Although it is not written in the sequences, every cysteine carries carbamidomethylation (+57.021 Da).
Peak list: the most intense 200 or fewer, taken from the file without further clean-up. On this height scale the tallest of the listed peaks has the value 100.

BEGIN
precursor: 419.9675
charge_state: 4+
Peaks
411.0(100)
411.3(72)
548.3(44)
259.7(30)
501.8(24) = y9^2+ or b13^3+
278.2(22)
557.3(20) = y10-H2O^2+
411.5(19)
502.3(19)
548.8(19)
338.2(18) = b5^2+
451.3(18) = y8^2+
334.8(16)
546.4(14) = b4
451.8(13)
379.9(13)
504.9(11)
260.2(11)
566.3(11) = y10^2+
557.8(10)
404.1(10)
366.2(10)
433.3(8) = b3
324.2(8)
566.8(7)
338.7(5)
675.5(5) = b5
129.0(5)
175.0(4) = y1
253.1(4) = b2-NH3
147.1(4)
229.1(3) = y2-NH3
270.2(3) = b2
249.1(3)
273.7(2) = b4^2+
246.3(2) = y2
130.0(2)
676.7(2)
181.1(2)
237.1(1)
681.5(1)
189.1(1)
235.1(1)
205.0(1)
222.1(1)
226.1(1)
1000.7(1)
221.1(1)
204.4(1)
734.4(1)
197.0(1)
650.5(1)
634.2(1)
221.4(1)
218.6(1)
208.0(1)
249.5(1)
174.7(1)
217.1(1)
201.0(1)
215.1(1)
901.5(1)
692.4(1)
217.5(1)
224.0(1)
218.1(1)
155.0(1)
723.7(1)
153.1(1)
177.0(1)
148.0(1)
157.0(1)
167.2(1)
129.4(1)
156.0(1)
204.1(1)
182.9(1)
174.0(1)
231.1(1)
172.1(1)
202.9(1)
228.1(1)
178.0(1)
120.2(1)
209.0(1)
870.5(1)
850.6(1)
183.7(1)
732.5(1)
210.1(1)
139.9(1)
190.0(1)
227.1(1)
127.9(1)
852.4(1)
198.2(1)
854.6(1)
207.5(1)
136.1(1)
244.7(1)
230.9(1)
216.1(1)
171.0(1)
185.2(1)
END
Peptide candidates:
#1 LRYLETGNAHEFAR	99%
Calculated monoisotopic mass: 1675.8431 Da
Precursor error: -1.3 ppm
Matched intensity: 22%
Source protein: Carboxysome shell protein (BAE27_10680, A0A1E7YL28)
Location: 145-158
Species: Acidithiobacillus caldus
Stretches of unproven order: L1-R2, G7-F12

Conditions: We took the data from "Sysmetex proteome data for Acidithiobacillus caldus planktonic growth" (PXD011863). Derived from Acidithiobacillus caldus. Sample details: material: planktonic cells. Digested with trypsin. Recorded on LTQ Orbitrap Elite. Low-resolution MS/MS; allow 0.5 m/z on fragment masses.